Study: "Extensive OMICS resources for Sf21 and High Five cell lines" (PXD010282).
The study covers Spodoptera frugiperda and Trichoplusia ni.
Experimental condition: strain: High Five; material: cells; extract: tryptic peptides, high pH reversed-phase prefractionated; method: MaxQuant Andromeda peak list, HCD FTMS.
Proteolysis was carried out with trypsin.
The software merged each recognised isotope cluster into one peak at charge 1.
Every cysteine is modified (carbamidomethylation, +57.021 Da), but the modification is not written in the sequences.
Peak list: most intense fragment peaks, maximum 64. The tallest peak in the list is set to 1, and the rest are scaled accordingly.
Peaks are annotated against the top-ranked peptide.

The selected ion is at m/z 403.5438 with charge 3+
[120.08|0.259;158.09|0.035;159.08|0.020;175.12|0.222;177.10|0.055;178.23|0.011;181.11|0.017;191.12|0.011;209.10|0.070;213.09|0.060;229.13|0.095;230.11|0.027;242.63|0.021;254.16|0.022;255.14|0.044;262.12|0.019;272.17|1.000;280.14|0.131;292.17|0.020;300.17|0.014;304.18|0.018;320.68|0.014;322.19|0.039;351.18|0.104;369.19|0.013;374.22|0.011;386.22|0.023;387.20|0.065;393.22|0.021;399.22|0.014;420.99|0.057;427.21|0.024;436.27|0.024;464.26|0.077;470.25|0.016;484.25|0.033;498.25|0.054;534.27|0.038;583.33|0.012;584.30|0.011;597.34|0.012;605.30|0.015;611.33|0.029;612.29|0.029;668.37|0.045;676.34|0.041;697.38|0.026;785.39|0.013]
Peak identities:
m/z 272.17: y2
m/z 120.08: imm. F
m/z 175.12: y1
m/z 280.14: int. AAH
m/z 351.18: int. AAHA
m/z 209.10: int. AH
m/z 387.20: y3
m/z 213.09: int. PD
m/z 668.37: y6
m/z 255.14: y2-NH3
m/z 322.19: int. HAL
m/z 158.09: y1-NH3
m/z 484.25: y4
m/z 612.29: b7
m/z 427.21: int. FAAH
m/z 254.16: y2-H2O
m/z 242.63: y4^2
m/z 393.22: int. AHAL
m/z 262.12: b3
m/z 181.11: int. AH-CO
m/z 369.19: y3-H2O
m/z 597.34: y5
m/z 584.30: a7
Suggested sequence: GGFAAHALPDPR (99%)
Mods: none; Mass error: -0.2 ppm; Intensity explained: 76%; Bonds covered: 7 of 11; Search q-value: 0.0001; Protein match: non-specific serine/threonine protein kinase (LOC113507599, A0A7E5WZD4); Residues: 1474-1485; Taxon: Trichoplusia ni; Precursor neutral mass: 1207.610 Da; Residues the ladder does not order: G1-F3, A4-H6